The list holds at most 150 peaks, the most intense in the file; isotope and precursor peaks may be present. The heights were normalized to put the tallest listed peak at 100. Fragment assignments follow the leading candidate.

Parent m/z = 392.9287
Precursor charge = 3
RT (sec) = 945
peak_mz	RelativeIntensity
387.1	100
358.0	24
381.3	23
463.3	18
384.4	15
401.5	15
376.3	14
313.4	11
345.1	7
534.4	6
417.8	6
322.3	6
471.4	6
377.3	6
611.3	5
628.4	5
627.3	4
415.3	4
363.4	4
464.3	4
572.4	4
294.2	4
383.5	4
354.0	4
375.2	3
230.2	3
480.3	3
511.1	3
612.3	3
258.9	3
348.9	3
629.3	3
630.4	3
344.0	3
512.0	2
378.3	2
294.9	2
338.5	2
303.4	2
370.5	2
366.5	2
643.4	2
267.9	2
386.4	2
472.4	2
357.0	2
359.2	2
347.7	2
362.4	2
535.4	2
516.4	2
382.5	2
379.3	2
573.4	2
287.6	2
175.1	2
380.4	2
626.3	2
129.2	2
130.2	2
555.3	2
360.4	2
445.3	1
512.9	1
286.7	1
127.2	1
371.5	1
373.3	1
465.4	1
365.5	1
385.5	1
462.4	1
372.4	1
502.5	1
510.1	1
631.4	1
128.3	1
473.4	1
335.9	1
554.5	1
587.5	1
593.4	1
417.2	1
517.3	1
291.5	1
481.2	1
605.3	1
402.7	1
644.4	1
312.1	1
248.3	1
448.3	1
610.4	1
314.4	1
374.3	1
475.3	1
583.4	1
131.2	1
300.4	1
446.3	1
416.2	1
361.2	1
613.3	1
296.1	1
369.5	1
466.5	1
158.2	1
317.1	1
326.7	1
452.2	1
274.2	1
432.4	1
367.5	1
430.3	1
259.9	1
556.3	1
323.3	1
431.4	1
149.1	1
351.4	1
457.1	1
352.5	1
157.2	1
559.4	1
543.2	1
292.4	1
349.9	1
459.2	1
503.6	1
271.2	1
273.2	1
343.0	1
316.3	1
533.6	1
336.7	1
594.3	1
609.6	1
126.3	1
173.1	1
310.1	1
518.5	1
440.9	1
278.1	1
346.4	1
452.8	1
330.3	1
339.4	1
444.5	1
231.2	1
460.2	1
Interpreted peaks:
376.3 y1 +K[+229.1629]
463.3 y2 +S
534.4 y3 +A
303.4 y4++ +A
471.4 b2 +[+229.1629]-KI
572.4 b3 +T
643.4 b4 +A
322.3 b4++
358.0 b5++ +A
313.4 b4-H2O++
401.5 b6++ or y6-H2O++
387.1 parent-H2O+++
464.3 y2 isotope
472.4 b2 isotope
535.4 y3 isotope
573.4 b3 isotope
644.4 b4 isotope
Potential peptides:
1) [+229.1629]-KITAASK[+229.1629] (prob. 45%)
2) K[+229.1629]ITAASK[+229.1629] (prob. 15%)
3) something else (prob. 40%)
Observed mass: 1175.764 Da

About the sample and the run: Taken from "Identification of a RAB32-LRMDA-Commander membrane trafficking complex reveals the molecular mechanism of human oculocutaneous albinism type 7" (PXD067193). Species: Homo sapiens. Conditions of this sample: material: GFP-trap pulldown from cultured cells; treatment: GFP-trap pull-down; method: TMT 10plex, high-pH fractionated, SPS-MS3, Proteome Discoverer result file. Cleaved with trypsin. Fragmented by CID. The fragment scans are low resolution (about ±0.5 m/z).